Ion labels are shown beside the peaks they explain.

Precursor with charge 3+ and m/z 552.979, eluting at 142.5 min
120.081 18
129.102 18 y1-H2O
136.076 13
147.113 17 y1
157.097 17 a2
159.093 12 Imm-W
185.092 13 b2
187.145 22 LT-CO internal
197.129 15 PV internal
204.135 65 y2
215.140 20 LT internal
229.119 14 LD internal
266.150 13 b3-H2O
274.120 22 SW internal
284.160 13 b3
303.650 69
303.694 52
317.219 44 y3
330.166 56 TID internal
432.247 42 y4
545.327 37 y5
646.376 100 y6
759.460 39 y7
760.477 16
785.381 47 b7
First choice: SPVSWLDILTIDLGK
Confidence in the match: 0.99
Next best: none close
Mods: none; Molecular formula: C77H125N17O23; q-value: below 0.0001; Species: Streptococcus mutans; Order taken from the database: S1-P2, S4-D7

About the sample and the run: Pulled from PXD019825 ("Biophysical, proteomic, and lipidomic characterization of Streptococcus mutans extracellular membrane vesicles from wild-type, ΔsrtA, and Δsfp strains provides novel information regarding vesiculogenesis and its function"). Organism: Streptococcus mutans serotype C. Cleaved with trypsin. Data were collected on Q Exactive HF.